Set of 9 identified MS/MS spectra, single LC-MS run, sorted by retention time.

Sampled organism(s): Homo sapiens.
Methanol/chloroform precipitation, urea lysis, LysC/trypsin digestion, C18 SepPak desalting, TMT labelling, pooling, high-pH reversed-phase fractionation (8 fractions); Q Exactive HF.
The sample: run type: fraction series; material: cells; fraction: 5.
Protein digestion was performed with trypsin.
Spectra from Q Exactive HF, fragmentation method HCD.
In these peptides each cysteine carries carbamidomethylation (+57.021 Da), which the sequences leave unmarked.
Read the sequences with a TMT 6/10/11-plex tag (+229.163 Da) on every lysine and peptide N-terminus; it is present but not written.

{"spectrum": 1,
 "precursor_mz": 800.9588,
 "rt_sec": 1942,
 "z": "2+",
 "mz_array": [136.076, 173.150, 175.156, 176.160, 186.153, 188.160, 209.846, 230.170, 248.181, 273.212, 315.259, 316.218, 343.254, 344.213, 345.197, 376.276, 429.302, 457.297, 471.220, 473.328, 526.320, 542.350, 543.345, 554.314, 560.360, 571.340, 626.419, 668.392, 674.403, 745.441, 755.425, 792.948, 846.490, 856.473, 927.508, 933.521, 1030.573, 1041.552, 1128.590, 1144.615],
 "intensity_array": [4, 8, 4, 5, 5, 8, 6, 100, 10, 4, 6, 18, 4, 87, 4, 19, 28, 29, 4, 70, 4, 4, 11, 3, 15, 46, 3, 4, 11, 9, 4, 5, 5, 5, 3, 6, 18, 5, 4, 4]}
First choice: NINPSTANSPK
Conf.: near certain, 99%
Other possibilities: n/a
Chemical formula: C63[13C]8H119N17[15N]2O22
Peak labels: 376.28 y1 +K | 473.33 y2 +P | 560.36 y3 +S | 674.40 y4 +N | 745.44 y5 +A | 846.49 y6 +T | 933.52 y7 +S | 1030.57 y8 +P | 1144.62 y9 +N | 344.21 b1 +N | 457.30 b2 +I | 571.34 b3 +N | 668.39 b4 +P | 755.43 b5 +S | 856.47 b6 +T | 927.51 b7 +A | 1041.55 b8 +N | 1128.59 b9 +S | 542.35 y3-H2O | 554.31 b3-NH3 | 316.22 a1 | 429.30 a2 | 543.35 a3 | 471.22 internal PSTAN | 230.17 tag ion

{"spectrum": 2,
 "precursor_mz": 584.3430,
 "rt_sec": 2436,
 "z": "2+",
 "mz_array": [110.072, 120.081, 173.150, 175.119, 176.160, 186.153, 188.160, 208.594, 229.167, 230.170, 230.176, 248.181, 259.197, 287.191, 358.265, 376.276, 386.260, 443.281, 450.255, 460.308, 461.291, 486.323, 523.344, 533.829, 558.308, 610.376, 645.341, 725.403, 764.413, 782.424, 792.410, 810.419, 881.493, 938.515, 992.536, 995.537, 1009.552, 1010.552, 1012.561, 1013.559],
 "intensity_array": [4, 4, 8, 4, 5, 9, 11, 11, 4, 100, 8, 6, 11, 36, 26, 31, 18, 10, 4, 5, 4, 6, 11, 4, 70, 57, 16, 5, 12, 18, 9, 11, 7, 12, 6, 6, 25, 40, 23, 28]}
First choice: GVGDSFK
Conf.: near certain, 99%
Other possibilities: n/a
Chemical formula: C47[13C]8H88N10[15N]2O15
Peak labels: 376.28 y1 +K | 523.34 y2 +F | 610.38 y3 +S | 725.40 y4 +D | 782.42 y5 +G | 881.49 y6 +V | 287.19 b1 +G | 386.26 b2 +V | 443.28 b3 +G | 558.31 b4 +D | 645.34 b5 +S | 792.41 b6 +F | 764.41 y5-H2O | 259.20 a1 | 358.27 a2 | 120.08 imm(F) | 230.17 tag ion

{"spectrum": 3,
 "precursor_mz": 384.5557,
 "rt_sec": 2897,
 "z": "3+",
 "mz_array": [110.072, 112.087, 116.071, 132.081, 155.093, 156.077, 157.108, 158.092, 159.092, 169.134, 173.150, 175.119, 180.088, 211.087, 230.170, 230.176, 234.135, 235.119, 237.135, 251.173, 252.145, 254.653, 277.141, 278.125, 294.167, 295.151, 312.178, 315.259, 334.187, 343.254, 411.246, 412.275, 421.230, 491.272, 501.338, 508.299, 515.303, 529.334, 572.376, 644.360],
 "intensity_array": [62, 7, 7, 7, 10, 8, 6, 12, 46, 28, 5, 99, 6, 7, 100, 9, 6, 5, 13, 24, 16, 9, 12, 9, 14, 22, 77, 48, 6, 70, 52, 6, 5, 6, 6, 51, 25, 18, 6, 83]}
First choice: IWDPVHR
Conf.: near certain, 99%
Other possibilities: n/a
Chemical formula: C51[13C]4H83N14[15N]O12
Peak labels: 175.12 y1 +R | 312.18 y2 +H | 411.25 y3 +V | 508.30 y4 +P | 254.65 y4++ | 343.25 b1 +I | 529.33 b2 +W | 644.36 b3 +D | 157.11 y1-H2O | 158.09 y1-NH3 | 294.17 y2-H2O | 295.15 y2-NH3 | 491.27 y4-NH3 | 315.26 a1 | 501.34 a2 | 237.14 internal VH | 334.19 internal PVH | 110.07 imm(H) | 112.09 imm(R-NH3) | 159.09 imm(W) | 230.17 tag ion

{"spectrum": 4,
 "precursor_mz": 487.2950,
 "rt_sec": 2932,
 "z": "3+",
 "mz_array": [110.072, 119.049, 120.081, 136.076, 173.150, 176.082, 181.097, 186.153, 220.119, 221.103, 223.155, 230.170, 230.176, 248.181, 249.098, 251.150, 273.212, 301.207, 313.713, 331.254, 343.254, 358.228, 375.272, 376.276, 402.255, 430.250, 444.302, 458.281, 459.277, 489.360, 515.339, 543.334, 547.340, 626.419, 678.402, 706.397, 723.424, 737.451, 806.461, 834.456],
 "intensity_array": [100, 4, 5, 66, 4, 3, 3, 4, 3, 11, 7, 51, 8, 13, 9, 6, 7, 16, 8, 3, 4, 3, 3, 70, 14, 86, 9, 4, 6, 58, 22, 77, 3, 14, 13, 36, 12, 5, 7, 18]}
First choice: AELYQHLK
Conf.: near certain, 99%
Other possibilities: n/a
Chemical formula: C62[13C]8H112N14[15N]2O17
Peak labels: 376.28 y1 +K | 489.36 y2 +L | 626.42 y3 +H | 313.71 y3++ | 459.28 y5++ +YQ | 301.21 b1 +A | 430.25 b2 +E | 543.33 b3 +L | 706.40 b4 +Y | 834.46 b5 +Q | 737.45 y4-NH3 | 273.21 a1 | 402.26 a2 | 515.34 a3 | 678.40 a4 | 806.46 a5 | 223.16 internal HL-CO | 251.15 internal HL | 110.07 imm(H) | 136.08 imm(Y) | 230.17 tag ion

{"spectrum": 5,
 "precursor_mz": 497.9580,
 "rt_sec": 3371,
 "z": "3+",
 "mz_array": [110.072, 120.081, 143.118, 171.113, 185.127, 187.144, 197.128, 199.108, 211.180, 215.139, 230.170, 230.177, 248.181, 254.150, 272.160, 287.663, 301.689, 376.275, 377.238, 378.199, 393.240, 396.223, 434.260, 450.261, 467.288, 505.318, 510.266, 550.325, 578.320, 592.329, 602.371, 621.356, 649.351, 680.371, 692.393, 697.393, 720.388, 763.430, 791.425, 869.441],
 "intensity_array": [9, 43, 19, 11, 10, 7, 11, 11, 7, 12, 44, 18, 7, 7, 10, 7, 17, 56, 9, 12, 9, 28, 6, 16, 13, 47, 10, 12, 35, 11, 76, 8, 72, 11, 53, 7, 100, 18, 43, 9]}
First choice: FGTGGAAVPEK
Conf.: near certain, 99%
Other possibilities: n/a
Chemical formula: C62[13C]8H112N14[15N]2O19
Peak labels: 376.28 y1 +K | 505.32 y2 +E | 602.37 y3 +P | 301.69 y3++ | 377.24 b1 +F | 434.26 b2 +G | 592.33 b4 +TG | 649.35 b5 +G | 720.39 b6 +A | 791.43 b7 +A | 621.36 a5 | 692.39 a6 | 763.43 a7 | 143.12 internal AV-CO | 171.11 internal AV | 197.13 internal VP | 120.08 imm(F) | 230.17 tag ion

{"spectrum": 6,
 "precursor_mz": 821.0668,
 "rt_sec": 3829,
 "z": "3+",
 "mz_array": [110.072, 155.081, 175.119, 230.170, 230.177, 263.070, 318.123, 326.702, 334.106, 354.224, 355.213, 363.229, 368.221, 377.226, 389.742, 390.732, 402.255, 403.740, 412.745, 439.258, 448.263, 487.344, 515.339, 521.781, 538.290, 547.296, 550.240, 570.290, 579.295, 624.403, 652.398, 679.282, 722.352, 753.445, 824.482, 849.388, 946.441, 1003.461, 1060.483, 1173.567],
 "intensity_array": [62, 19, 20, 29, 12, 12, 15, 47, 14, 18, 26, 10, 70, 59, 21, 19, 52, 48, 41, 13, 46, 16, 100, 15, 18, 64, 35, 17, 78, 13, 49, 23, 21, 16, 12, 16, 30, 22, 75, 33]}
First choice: TAIHTAAM[Oxidation]DMLGGPGIESQCR
Conf.: near certain, 99%
Other possibilities: n/a
Chemical formula: C98[13C]4H170N29[15N]O34S3
Peak labels: 175.12 y1 +R | 550.24 y4 +SQC | 679.28 y5 +E | 849.39 y7 +GI | 946.44 y8 +P | 1003.46 y9 +G | 1060.48 y10 +G | 1173.57 y11 +L | 402.26 b2 +TA | 515.34 b3 +I | 652.40 b4 +H | 326.70 b4++ | 753.45 b5 +T | 377.23 b5++ | 824.48 b6 +A | 412.75 b6++ | 448.26 b7++ +A | 521.78 b8++ +M[Oxidation] | 579.30 b9++ +D | 318.12 y2-NH3 | 368.22 b5-H2O++ | 403.74 b6-H2O++ | 439.26 b7-H2O++ | 570.29 b9-H2O++ | 487.34 a3 | 624.40 a4 | 155.08 internal GP | 263.07 internal M[Oxidation]D | 334.11 internal AM[Oxidation]D | 110.07 imm(H) | 230.17 tag ion

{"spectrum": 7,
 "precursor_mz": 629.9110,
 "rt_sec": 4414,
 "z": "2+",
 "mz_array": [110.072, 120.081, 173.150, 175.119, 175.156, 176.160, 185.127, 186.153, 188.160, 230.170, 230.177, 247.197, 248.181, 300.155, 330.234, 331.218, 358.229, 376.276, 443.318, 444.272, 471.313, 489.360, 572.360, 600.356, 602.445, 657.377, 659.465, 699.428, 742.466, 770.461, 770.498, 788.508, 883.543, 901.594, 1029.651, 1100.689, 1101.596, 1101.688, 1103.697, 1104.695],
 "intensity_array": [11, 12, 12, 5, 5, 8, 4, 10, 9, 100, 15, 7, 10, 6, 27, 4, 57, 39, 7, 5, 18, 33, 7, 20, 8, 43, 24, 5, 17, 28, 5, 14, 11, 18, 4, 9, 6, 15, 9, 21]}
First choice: QLEGILK
Conf.: near certain, 99%
Other possibilities: n/a
Chemical formula: C52[13C]8H105N11[15N]2O15
Peak labels: 376.28 y1 +K | 489.36 y2 +L | 602.45 y3 +I | 659.47 y4 +G | 330.23 y4++ | 788.51 y5 +E | 901.59 y6 +L | 358.23 b1 +Q | 471.31 b2 +L | 600.36 b3 +E | 657.38 b4 +G | 770.46 b5 +I | 883.54 b6 +L | 770.50 y5-H2O | 443.32 a2 | 572.36 a3 | 742.47 a5 | 300.16 internal LEG | 230.17 tag ion

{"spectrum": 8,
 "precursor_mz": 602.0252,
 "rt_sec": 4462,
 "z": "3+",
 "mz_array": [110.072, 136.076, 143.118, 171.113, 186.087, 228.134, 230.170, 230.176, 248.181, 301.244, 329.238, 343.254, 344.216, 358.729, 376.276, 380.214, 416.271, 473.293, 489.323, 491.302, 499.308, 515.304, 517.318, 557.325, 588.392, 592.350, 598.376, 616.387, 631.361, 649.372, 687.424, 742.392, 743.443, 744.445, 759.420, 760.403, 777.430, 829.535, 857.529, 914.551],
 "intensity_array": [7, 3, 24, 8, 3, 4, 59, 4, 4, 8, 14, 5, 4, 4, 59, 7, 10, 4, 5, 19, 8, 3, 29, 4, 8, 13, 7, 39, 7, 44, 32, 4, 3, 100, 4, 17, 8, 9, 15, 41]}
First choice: VSTVAGIGIQGTDK
Conf.: near certain, 99%
Other possibilities: n/a
Chemical formula: C73[13C]8H140N18[15N]2O25
Peak labels: 376.28 y1 +K | 491.30 y2 +D | 592.35 y3 +T | 649.37 y4 +G | 777.43 y5 +Q | 329.24 b1 +V | 416.27 b2 +S | 517.32 b3 +T | 616.39 b4 +V | 687.42 b5 +A | 744.45 b6 +G | 857.53 b7 +I | 914.55 b8 +G | 473.29 y2-H2O | 631.36 y4-H2O | 759.42 y5-H2O | 760.40 y5-NH3 | 380.21 y5-H2O++ | 499.31 b3-H2O | 598.38 b4-H2O | 301.24 a1 | 489.32 a3 | 588.39 a4 | 829.54 a7 | 143.12 internal VA-CO | 171.11 internal VA | 186.09 internal QG | 228.13 internal VAG | 230.17 tag ion

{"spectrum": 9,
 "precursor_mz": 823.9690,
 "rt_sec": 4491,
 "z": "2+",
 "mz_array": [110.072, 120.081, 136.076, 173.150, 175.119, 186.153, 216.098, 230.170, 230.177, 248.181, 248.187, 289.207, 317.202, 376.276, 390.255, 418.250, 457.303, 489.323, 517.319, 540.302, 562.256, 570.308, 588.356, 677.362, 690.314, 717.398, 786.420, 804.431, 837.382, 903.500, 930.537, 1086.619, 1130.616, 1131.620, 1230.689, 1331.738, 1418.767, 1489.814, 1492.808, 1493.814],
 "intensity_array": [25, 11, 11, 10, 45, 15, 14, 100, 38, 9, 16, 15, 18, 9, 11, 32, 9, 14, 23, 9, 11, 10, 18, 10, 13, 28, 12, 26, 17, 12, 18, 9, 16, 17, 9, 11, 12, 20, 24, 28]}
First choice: STVAESVSQQILR
Conf.: near certain, 99%
Other possibilities: n/a
Chemical formula: C67[13C]4H124N19[15N]O24
Peak labels: 175.12 y1 +R | 930.54 y8 | 1130.62 y10 +AE | 317.20 b1 +S | 418.25 b2 +T | 517.32 b3 +V | 588.36 b4 +A | 717.40 b5 +E | 804.43 b6 +S | 903.50 b7 +V | 786.42 b6-H2O | 289.21 a1 | 390.26 a2 | 489.32 a3 | 230.17 tag ion | 1131.62 y10 13C